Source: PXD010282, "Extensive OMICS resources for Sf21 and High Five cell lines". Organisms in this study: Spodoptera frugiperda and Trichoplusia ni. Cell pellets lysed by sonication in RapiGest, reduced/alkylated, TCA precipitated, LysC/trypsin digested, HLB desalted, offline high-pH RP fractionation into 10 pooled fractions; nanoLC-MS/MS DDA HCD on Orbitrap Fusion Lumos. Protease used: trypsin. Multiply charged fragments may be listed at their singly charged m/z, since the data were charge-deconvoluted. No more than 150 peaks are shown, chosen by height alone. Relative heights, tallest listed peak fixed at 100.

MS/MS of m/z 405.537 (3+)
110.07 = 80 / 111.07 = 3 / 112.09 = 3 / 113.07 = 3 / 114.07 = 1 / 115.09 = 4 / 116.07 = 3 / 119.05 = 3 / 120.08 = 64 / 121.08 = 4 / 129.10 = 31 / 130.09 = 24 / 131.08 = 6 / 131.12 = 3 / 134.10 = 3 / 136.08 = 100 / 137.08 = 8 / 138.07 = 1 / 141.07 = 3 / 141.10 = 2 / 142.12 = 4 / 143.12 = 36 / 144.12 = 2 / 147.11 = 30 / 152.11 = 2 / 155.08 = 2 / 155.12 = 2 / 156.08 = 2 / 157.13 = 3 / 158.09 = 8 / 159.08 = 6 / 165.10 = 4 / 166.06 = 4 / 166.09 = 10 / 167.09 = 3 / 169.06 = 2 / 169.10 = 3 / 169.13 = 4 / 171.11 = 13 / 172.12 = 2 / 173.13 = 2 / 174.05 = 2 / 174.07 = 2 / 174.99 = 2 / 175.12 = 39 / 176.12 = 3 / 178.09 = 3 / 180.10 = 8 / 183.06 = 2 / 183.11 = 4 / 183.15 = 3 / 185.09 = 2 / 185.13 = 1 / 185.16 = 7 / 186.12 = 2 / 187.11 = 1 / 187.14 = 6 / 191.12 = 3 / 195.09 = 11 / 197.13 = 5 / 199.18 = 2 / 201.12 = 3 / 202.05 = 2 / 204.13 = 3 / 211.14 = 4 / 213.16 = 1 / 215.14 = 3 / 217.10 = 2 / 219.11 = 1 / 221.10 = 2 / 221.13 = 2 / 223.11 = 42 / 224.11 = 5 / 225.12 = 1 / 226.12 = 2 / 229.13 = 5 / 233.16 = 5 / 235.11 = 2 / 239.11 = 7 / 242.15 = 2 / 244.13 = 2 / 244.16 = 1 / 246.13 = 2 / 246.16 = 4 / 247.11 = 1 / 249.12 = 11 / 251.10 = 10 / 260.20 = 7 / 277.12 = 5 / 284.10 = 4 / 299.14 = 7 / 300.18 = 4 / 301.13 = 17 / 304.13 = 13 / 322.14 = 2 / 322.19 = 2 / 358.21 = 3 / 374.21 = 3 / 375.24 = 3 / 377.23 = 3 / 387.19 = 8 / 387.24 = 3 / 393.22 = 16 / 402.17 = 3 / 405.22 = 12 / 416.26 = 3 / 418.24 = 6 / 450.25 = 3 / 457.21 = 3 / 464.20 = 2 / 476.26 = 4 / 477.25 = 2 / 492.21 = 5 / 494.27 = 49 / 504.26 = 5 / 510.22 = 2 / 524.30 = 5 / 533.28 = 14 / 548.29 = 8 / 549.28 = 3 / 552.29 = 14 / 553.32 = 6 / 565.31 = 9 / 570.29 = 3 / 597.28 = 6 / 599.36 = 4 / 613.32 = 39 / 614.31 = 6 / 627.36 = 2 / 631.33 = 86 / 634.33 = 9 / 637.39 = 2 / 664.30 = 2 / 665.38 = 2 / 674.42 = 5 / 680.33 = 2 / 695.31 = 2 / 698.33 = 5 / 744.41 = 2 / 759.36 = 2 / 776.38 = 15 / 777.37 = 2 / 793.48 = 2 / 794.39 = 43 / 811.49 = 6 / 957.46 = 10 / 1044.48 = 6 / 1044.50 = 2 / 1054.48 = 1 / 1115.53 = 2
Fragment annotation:
175.12 y1 +R
246.16 y2 +A
393.22 y3 +F
494.27 y4 +T
631.33 y5 +H
794.39 y6 +Y
957.46 y7 +Y
1044.48 y8 +S
1115.53 y9 +A
171.11 b2 +VA
158.09 y1-NH3
229.13 y2-NH3
476.26 y4-H2O
477.25 y4-NH3
613.32 y5-H2O
614.31 y5-NH3
776.38 y6-H2O
777.37 y6-NH3
143.12 a2
131.08 AS-CO internal
141.07 AS-H2O internal
159.08 AS internal
191.12 FA-CO internal
219.11 FA internal
221.10 HT-H2O internal
221.13 TF-CO internal
223.11 SY-CO internal
239.11 HT internal
249.12 TF internal
251.10 SY internal
301.13 YH internal
304.13 ASY-H2O internal
322.14 ASY internal
110.07 Imm-H
112.09 Imm-R-NH3
120.08 Imm-F
136.08 Imm-Y
111.07 Imm-H M+1
121.08 Imm-F M+1
137.08 Imm-Y M+1
144.12 a2 M+1
172.12 b2 M+1
176.12 y1 M+1
224.11 SY-CO internal M+1
Peptide matches:
1) VASYYHTFAR: confident
Molecular formula: C57H79N15O15
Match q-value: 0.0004
Order not fixed by the main ion series: none